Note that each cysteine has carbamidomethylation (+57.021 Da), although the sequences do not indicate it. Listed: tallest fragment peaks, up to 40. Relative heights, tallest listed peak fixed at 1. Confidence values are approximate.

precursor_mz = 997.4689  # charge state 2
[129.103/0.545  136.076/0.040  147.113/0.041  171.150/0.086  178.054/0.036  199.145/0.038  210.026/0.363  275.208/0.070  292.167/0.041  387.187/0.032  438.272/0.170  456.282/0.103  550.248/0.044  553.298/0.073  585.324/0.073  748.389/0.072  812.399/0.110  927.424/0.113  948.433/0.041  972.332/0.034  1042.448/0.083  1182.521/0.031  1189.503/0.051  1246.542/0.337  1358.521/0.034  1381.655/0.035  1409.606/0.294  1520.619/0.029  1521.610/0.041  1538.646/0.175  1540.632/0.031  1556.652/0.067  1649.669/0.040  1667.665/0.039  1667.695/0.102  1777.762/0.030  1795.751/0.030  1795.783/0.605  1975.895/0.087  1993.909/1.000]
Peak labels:
y1: 147.113
y2: 275.208
y3: 438.272
y4: 553.298
y6: 812.399
y7: 927.424
y8: 1042.448
y10: 1246.542
y11: 1409.606
y12: 1538.646
y13: 1667.695
y14: 1795.783
b2: 199.145
b4: 456.282
b5: 585.324
b6: 748.389
b13: 1556.652
y1-H2O: 129.103
y12-NH3: 1521.610
y13-H2O: 1649.669
y14-H2O: 1777.762
a2: 171.150
YK internal: 292.167
KEE internal: 387.187
KEEY internal: 550.248
imm. Y: 136.076
Candidate: VVKEEYGFDDCVDYKK (99%)
Mods: only the fixed ones
Elemental formula: C89H132N20O30S
Calculated monoisotopic mass: 1992.9139 Da
Matched intensity: 65%
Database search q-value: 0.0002

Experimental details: This sample is of Acanthamoeba castellanii str. Neff origin. Protease: trypsin.